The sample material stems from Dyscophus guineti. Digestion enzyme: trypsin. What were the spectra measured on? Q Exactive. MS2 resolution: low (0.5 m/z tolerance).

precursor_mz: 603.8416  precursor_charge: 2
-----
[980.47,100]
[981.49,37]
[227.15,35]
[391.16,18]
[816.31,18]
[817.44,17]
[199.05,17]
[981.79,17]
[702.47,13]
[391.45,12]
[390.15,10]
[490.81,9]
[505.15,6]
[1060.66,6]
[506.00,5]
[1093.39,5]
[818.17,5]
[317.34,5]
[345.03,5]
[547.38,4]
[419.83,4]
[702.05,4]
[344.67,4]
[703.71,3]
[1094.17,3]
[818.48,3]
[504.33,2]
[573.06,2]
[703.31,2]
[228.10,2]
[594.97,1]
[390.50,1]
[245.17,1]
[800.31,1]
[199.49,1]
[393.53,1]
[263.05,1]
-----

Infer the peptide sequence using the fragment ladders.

The 2+ precursor at m/z 603.8416 corresponds to a neutral mass of 1205.669 Da.

The y ladder begins at 19.018 (water plus a proton) and is read from the C-terminus:
y? 391.16: +372.14 = perhaps W + W
y? 504.33: +113.17 = L/I
y? 702.47: +198.14 = a gap that fits P + T, or V + V (order open)
y? 980.47: +278.00 = a gap that fits D + Y, or F + M, or M + M(+15.99) (order open)
y? 1093.39: +112.92 = L/I
From the end of the y ladder to the whole peptide (MH+): 113.29 = L/I

b series, N-terminal residue first, counted from a proton (1.007):
b2 227.15: +226.14 = a gap that fits E + P, or L/I + L/I (order open)
b3 390.15: +163.00 = Y
b4 505.15: +115.00 = D
b? 816.31: +311.16 = residues left unassigned
b? 1060.66: +244.35 = a gap that fits D + E, or F + P, or L/I + M, or M(+15.99) + P (order open)
Step from the last b ion to MH+ less water: 128.01 = K/Q

Sequence with mass gaps: LLYD<gap 198.14>L<gap 244.35>(K/Q). I and L are not distinguished.

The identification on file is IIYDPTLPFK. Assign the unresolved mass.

PT weighs 198.100, for the gap of 198.14.
PF weighs 244.121, for the gap of 244.35.
The whole peptide comes to 1205.670 Da, against 1205.669 measured.

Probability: 99%
Interpreted peaks:
  199.05 a2
  227.15 b2
  390.15 b3
  391.16 y3
  490.81 y8²⁺
  504.33 y4
  505.15 b4
  547.38 y9²⁺
  702.47 y6
  816.31 b7
  980.47 y8
  981.49 y8 M+1
  1060.66 b9
  1093.39 y9